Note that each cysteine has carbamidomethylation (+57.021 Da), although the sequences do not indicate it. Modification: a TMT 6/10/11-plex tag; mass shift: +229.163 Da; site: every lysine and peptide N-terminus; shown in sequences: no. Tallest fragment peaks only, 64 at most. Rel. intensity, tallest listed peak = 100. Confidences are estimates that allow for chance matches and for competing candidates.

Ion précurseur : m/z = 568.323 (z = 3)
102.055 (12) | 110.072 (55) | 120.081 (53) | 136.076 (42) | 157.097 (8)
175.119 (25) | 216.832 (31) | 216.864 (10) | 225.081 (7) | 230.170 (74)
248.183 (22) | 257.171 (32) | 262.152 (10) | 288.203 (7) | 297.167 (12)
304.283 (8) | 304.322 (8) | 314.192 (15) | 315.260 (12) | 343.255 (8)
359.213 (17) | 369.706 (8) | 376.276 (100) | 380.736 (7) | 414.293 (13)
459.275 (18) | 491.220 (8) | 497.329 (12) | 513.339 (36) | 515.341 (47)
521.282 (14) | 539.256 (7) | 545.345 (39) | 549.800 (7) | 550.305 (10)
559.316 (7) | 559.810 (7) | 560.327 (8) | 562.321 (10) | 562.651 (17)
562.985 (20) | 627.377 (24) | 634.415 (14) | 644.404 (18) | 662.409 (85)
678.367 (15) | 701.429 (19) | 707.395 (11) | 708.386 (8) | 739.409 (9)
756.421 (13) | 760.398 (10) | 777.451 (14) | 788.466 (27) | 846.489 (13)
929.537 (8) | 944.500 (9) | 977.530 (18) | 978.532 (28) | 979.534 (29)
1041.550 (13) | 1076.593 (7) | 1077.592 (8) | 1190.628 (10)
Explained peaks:
- y1, 376.276
- y2, 513.339
- y2^2+, 257.171
- y3, 627.377
- y3^2+, 314.192
- y4, 756.421
- y6, 944.500
- y7, 1041.550
- y7^2+, 521.282
- b1, 343.255
- b2, 414.293
- b3, 515.341
- b4, 662.409
- b6, 846.489
- b8, 1076.593
- b9, 1190.628
- y4-18^2+, 369.706
- b3-18, 497.329
- b4-18, 644.404
- b7-18, 929.537
- a1, 315.260
- a4, 634.415
- p-18^3+, 562.321
- p-17^3+, 562.651
- imm. E, 102.055
- imm. H, 110.072
- imm. F, 120.081
- intact tag, 230.170
- p-17^3+ 13C, 562.985
- b8 13C, 1077.592
Top candidate: LATFPSTENHK, 99%
Elemental formula: C71[13C]8H125N17[15N]2O22; Calculated mass: 1701.9456 Da; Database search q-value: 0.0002; Observed mass: 1701.947 Da

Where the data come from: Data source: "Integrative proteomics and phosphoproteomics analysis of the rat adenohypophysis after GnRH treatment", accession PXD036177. The biological material was derived from Rattus norvegicus. Recorded for this sample: material: adenohypophysis; multiplexed conditions: negative control and GnRH (gonadorelin) treated. enzyme=trypsin. The mass spectrometer used was Q Exactive HF, with HCD as the fragmentation method.